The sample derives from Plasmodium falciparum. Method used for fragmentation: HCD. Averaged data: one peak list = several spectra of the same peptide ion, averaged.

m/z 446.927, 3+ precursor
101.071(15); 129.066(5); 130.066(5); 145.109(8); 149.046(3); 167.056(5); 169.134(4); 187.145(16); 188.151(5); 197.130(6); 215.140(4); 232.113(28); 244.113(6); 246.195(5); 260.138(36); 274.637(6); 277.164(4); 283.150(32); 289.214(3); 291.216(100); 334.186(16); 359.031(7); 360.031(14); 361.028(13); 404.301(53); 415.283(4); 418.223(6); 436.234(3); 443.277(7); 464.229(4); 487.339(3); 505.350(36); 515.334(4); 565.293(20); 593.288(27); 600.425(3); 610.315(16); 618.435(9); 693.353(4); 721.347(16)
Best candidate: (itraq4)-DWFQLTLK(itraq4)
Match confidence: firm, 99%
Other candidates: none in contention
Intensity explained: 66%
Cleavages seen: 6 of 7
From protein: Aminopeptidase N (M1AAP, O96935)
Location: 511-518
Taxon: Plasmodium falciparum
Residues whose order the peaks leave open: W2-F3
Assignments: 101.071 [Q immonium], 145.109 [intact tag], 187.145 [int LT-CO], 188.151 [int LT-CO isotope], 197.130 [int LT-H2O], 215.140 [int LT], 260.138 [b1], 291.216 [y1], 404.301 [y2], 418.223 [a2], 487.339 [y3-H2O], 505.350 [y3], 565.293 [a3], 593.288 [b3], 600.425 [y4-H2O], 618.435 [y4], 693.353 [a4], 721.347 [b4]